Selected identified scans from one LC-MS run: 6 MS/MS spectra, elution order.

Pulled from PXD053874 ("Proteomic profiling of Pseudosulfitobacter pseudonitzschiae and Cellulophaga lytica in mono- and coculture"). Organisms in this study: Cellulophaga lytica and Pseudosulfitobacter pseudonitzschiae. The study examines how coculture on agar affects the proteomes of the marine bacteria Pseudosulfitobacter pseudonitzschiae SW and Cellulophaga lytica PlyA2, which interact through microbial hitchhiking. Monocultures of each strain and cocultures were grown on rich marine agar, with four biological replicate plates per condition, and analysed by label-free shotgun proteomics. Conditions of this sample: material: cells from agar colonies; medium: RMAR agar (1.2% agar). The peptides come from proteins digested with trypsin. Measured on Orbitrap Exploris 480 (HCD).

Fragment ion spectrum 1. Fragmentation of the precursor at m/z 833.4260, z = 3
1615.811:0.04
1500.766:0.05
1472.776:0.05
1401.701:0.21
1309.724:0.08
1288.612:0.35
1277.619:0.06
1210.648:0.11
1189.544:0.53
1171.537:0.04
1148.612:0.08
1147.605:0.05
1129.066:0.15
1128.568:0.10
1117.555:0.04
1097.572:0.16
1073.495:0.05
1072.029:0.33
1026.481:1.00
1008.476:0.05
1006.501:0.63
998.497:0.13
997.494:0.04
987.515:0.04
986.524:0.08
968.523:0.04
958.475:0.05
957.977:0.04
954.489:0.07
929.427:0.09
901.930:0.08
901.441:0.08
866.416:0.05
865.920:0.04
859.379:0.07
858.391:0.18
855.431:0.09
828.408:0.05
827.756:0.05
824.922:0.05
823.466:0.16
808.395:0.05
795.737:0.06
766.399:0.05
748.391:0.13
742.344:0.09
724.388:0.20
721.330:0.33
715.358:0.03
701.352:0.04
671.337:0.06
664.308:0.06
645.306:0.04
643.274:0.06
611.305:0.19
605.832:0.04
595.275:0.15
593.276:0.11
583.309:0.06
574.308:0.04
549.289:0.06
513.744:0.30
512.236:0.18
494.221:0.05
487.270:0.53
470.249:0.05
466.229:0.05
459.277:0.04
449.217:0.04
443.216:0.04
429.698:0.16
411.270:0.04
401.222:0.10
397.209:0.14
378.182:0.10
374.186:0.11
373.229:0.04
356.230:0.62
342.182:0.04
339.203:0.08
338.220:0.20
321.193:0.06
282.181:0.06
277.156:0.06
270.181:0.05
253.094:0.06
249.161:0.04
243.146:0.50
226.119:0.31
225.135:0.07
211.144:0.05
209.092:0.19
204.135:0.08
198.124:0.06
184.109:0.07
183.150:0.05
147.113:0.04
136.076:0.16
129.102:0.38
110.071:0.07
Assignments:
y(1) +K 147.113
y(2) +G 204.135
y(3) +C[+71.0371] 378.182
y(4) +A 449.217
y(6) +GS 593.276
y(7) +A 664.308
y(8) +G 721.330
y(9) +H 858.391
y(9)++ 429.698
y(10) +A 929.427
y(11) +P 1026.481
y(11)++ 513.744
y(12) +Y 1189.544
y(12)++ 595.275
y(13) +V 1288.612
y(14) +I 1401.701
y(14)++ 701.352
y(15) +V 1500.766
y(16) +D 1615.811
y(16)++ 808.395
y(17)++ +D 865.920
y(18)++ +A 901.441
y(19)++ +L 957.977
y(20)++ +P 1006.501
y(21)++ +M 1072.029
y(22)++ +I 1128.568
b(2) +NK 243.146
b(3) +I 356.230
b(4) +M 487.270
b(9) 998.497
b(10) +V 1097.572
b(10)++ 549.289
b(11) +I 1210.648
b(11)++ 605.832
b(12) +V 1309.724
b(13) +Y 1472.776
y(1)-H2O 129.102
y(11)-H2O 1008.476
y(12)-H2O 1171.537
y(20)-H2O++ 997.494
b(2)-H2O 225.135
b(2)-NH3 226.119
b(3)-H2O 338.220
b(3)-NH3 339.203
b(4)-NH3 470.249
a(4) 459.277
parent-NH3+++ 827.756
PL-CO internal 183.150
PL internal 211.144
PLA internal 282.181
KIM internal 373.229
PLAD internal 397.209
DDVI internal 443.216
PLADD internal 512.236
PLADDV internal 611.305
Imm-H 110.071
Imm-Y 136.076
y(17)++ M+1 866.416
y(19)++ M+1 958.475
y(22)++ M+1 1129.066
Putative IDs: {"NKIMPLADDVIVYPAHGAGSAC[+71.0371]GK": 0.90}
Precursor neutral mass: 2497.256 Da

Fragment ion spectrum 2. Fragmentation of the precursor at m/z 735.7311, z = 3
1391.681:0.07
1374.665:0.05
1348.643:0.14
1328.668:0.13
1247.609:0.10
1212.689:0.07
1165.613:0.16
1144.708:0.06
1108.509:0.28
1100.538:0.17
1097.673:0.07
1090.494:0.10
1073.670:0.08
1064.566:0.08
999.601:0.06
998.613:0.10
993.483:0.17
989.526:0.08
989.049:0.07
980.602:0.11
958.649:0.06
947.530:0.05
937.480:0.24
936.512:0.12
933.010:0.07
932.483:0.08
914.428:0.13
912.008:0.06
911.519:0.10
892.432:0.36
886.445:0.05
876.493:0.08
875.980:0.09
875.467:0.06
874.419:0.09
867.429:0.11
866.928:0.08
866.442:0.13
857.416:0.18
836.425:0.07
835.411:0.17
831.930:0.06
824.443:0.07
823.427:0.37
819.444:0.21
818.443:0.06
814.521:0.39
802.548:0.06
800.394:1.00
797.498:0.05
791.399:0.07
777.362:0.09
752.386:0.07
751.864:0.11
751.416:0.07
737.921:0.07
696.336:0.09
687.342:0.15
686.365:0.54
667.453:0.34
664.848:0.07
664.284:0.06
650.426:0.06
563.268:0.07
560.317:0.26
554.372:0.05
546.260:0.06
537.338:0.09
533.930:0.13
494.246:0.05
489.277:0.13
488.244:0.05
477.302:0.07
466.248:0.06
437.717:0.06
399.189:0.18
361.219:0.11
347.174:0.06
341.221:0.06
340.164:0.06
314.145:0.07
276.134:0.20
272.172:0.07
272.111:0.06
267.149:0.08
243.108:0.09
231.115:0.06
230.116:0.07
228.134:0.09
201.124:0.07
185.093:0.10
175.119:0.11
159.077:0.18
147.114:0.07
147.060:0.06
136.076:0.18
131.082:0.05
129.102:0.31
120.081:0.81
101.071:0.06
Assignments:
y(1) +R 175.119
y(3) +SV 361.219
y(4) +Q 489.277
y(5) +A 560.317
y(7) +TC[+71.0371] 835.411
y(8) +G 892.432
y(9) +T 993.483
y(10) +D 1108.509
y(13) +PSV 1391.681
y(13)++ 696.336
y(18)++ 989.526
b(5) 554.372
b(6) +I 667.453
b(7) +F 814.521
b(9) +PS 998.613
b(10) +V 1097.673
b(11) +D 1212.689
b(15)++ 823.427
y(8)-H2O 874.419
y(8)-H2O++ 437.717
y(9)-H2O++ 488.244
y(10)-H2O 1090.494
b(5)-NH3 537.338
b(6)-NH3 650.426
b(7)-NH3 797.498
b(9)-H2O 980.602
LNI internal 341.221
PSVD internal 399.189
Imm-Q 101.071
Imm-F 120.081
Putative IDs: {"KVVLNIFPSVDTGTC[+71.0371]AQSVR": 0.90}
Precursor neutral mass: 2204.171 Da
Another precursor seems to contribute: TGANEAAEITFYADTNFGGKK/3 at m/z 735.69, with y(1) 147.114, b(2) 159.077, b(3) 230.116, y(7) 751.416, y(8) 866.442, y(9) 937.480, y(10) 1100.538, y(11) 1247.609

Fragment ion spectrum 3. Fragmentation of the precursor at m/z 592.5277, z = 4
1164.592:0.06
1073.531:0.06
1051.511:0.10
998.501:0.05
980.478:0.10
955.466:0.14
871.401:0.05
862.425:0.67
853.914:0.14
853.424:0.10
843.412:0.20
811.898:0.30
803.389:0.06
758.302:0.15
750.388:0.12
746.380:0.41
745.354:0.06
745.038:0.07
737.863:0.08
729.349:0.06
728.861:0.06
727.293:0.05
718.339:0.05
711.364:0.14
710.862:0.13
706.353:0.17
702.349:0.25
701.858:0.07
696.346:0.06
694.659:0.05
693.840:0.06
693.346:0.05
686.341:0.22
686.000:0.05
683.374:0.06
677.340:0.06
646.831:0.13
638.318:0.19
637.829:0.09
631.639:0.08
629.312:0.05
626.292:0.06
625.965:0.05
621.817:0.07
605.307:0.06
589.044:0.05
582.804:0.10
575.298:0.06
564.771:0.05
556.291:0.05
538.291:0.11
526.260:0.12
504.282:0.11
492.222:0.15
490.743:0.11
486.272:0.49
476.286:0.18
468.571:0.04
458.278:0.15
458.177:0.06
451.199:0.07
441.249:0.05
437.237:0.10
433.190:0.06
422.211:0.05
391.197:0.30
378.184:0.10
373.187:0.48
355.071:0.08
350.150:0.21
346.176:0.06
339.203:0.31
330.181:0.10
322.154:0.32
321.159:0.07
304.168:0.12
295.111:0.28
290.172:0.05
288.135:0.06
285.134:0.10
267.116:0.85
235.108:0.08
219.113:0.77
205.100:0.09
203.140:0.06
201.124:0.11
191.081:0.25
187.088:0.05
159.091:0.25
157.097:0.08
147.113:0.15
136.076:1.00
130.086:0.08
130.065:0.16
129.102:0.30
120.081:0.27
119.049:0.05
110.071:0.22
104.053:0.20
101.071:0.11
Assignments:
y(1) +K 147.113
y(2) +C[+71.0371] 321.159
y(3) +G 378.184
y(4) +N 492.222
y(5) +I 605.307
y(6) +T 706.353
y(7) +H 843.412
y(7)++ 422.211
y(8) +H 980.478
y(8)++ 490.743
y(9) +A 1051.511
y(9)++ 526.260
y(10) +L 1164.592
y(10)++ 582.804
y(11)++ +Q 646.831
y(12)++ +Q 710.862
y(13)++ +A 746.380
y(14)++ +M 811.898
y(15)++ +T 862.425
y(16)++ +W 955.466
b(2) +YM 295.111
b(3) +Y 458.177
b(15)+++ 625.965
y(1)-H2O 129.102
y(1)-NH3 130.086
y(11)-H2O++ 637.829
y(11)-NH3++ 638.318
y(12)-H2O++ 701.858
y(12)-NH3++ 702.349
y(13)-NH3++ 737.863
y(14)-NH3++ 803.389
y(15)-H2O++ 853.424
y(15)-NH3++ 853.914
b(5)-H2O 727.293
a(2) 267.116
WT internal 288.135
YW-CO internal 322.154
YW internal 350.150
YWT-H2O internal 433.190
AQQL internal 441.249
YWT internal 451.199
Imm-Q 101.071
Imm-M 104.053
Imm-H 110.071
Imm-Y 136.076
Imm-W 159.091
y(12)++ M+1 711.364
Putative IDs: {"YMYWTMAQQLAHHTINGC[+71.0371]K": 0.90}
Precursor neutral mass: 2366.082 Da

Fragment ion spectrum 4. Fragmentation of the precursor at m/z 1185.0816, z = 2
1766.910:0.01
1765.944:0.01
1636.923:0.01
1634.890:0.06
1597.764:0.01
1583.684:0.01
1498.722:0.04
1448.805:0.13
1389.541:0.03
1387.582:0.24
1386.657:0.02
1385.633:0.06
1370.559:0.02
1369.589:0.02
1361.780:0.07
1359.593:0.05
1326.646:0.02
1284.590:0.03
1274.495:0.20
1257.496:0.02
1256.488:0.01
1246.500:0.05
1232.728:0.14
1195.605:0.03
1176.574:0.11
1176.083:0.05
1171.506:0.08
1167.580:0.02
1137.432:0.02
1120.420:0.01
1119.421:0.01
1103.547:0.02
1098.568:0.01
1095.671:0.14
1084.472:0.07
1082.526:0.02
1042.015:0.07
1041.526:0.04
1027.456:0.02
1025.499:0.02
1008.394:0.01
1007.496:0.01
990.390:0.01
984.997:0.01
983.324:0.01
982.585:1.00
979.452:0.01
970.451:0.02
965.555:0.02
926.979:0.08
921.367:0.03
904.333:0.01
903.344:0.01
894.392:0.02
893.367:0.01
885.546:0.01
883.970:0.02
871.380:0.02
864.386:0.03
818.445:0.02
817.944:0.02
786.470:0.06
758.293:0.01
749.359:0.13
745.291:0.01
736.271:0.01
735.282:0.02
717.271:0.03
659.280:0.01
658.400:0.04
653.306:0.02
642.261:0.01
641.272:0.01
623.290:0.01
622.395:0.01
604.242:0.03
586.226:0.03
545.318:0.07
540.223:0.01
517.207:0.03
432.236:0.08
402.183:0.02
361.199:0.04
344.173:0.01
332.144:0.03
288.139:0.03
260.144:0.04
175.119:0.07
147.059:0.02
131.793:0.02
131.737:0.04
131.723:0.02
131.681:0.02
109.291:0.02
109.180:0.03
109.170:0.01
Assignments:
y(1) +R 175.119
y(2) +W 361.199
y(3) +A 432.236
y(4) +I 545.318
y(5) +I 658.400
y(6) +Q 786.470
y(8) +PV 982.585
y(9) +I 1095.671
y(10) +H 1232.728
y(11) +E 1361.780
y(12) +S 1448.805
y(13) +W 1634.890
y(13)++ 817.944
y(14) +M 1765.944
y(15)++ +S 926.979
y(17)++ +ND 1041.526
b(2) +C[+71.0371]L 288.139
b(3) +N 402.183
b(4) +D 517.207
b(5) +S 604.242
b(6) +M 735.282
b(7) +W 921.367
b(8) +S 1008.394
b(9) +E 1137.432
b(10) +H 1274.495
b(11) +I 1387.582
b(13) +PV 1583.684
y(2)-NH3 344.173
y(8)-NH3 965.555
b(5)-H2O 586.226
b(6)-H2O 717.271
b(7)-H2O 903.344
b(7)-NH3 904.333
b(8)-H2O 990.390
b(9)-H2O 1119.421
b(9)-NH3 1120.420
b(10)-H2O 1256.488
b(11)-NH3 1370.559
a(1) 147.059
a(2) 260.144
a(7) 893.367
a(10) 1246.500
a(11) 1359.593
parent-H2O++ 1176.083
parent-NH3++ 1176.574
WSEH internal 540.223
PVQIIA internal 622.395
y(13)++ M+1 818.445
b(10)-H2O M+1 1257.496
Putative IDs: {"C[+71.0371]LNDSMWSEHIPVQIIAWR": 0.90}
Precursor neutral mass: 2368.149 Da

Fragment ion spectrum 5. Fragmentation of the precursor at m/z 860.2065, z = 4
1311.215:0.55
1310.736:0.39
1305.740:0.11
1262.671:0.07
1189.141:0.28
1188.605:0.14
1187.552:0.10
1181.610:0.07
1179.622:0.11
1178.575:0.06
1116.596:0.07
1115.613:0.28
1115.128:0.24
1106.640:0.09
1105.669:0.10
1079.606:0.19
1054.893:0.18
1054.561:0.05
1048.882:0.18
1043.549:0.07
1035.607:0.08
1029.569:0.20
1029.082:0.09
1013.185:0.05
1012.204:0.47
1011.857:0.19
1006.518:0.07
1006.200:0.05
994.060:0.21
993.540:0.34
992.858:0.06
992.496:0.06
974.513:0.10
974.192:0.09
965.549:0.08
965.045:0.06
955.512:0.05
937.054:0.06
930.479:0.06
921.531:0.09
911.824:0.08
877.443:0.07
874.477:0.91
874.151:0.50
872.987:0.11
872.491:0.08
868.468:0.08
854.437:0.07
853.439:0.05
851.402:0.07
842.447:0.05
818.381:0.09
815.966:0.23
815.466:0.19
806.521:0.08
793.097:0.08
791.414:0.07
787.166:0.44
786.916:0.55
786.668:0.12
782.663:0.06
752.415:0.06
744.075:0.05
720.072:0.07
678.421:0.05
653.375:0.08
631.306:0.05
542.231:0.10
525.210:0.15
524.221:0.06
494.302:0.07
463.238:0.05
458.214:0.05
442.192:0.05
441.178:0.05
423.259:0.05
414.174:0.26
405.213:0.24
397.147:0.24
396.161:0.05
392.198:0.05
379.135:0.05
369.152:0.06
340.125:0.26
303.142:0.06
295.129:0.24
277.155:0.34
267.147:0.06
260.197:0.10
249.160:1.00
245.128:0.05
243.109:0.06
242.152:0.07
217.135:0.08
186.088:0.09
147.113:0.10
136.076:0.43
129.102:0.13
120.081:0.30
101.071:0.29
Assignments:
y(1) +K 147.113
y(2) +I 260.197
y(3) +Y 423.259
y(4) +A 494.302
y(6) +AI 678.421
y(7) +K 806.521
y(8) +D 921.531
y(10) +AL 1105.669
y(12) +AE 1305.740
y(12)++ 653.375
y(16)++ 815.466
y(17)++ +N 872.491
y(19)++ +GK 965.045
y(20)++ +G 993.540
y(21)++ +A 1029.082
y(22)++ +T 1079.606
y(22)+++ 720.072
y(23)++ +A 1115.128
y(26)++ +PFF 1310.736
y(26)+++ 874.151
y(31)+++ 992.858
y(32)+++ +G 1011.857
y(33)+++ +Q 1054.561
b(2) +YI 277.155
b(3) +Q 405.213
b(9) 818.381
y(1)-H2O 129.102
y(24)-H2O++ 1179.622
a(2) 249.160
AGG internal 186.088
GIA internal 242.152
QGG internal 243.109
PFF internal 392.198
PFFA internal 463.238
Imm-Q 101.071
Imm-F 120.081
Imm-Y 136.076
y(16)++ M+1 815.966
y(17)++ M+1 872.987
y(19)++ M+1 965.549
y(33)+++ M+1 1054.893
Putative IDs: {"YIQGGGGGQPFFATAGGKNPGGIAEALDKAIAYIK": 0.99}
Error: +5.5 ppm
Precursor neutral mass: 3436.797 Da

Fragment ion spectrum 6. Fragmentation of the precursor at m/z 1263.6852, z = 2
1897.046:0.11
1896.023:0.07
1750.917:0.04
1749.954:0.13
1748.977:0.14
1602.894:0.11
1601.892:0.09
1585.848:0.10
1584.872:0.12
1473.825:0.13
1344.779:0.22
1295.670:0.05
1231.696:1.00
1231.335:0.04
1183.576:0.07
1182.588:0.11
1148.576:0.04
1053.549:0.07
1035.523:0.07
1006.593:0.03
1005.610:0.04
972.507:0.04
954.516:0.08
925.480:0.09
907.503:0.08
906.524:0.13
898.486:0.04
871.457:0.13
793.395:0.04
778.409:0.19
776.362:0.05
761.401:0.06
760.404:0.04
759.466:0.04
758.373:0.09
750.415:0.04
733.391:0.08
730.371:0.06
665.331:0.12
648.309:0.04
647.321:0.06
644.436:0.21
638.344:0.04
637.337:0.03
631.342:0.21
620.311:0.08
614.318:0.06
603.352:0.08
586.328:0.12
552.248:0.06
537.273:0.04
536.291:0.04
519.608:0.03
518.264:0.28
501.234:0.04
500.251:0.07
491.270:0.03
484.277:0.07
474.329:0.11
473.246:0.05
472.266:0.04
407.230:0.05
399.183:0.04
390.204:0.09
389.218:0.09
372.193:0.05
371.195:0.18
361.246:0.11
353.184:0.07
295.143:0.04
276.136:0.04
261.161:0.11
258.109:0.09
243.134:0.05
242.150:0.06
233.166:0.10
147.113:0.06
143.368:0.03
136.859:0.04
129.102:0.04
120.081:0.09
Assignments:
y(1) +K 147.113
y(3) +TI 361.246
y(4) +I 474.329
y(6) +GL 644.436
y(7) +D 759.466
y(8) +F 906.524
y(9) +V 1005.610
y(11) +PE 1231.696
y(12) +I 1344.779
y(13) +E 1473.825
y(14) +Q 1601.892
y(16) +FF 1896.023
b(2) +FL 261.161
b(3) +E 390.204
b(4) +Q 518.264
b(5) +L 631.342
b(6) +F 778.409
b(7) +F 925.480
b(8) +Q 1053.549
b(9) +E 1182.588
b(10) +I 1295.670
y(1)-H2O 129.102
y(14)-NH3 1584.872
b(3)-H2O 372.193
b(4)-H2O 500.251
b(4)-NH3 501.234
b(5)-NH3 614.318
b(6)-H2O 760.404
b(8)-H2O 1035.523
a(2) 233.166
a(5) 603.352
QL internal 242.150
LE internal 243.134
EQ internal 258.109
FQ internal 276.136
FF internal 295.143
LEQ-H2O internal 353.184
LEQ internal 371.195
QLF internal 389.218
LEQL internal 484.277
QLFF internal 536.291
FFQE internal 552.248
Imm-F 120.081
y(14) M+1 1602.894
Putative IDs: {"FLEQLFFQEIPEVFDGLITIK": 0.99}
Error: +4.0 ppm
Precursor neutral mass: 2525.356 Da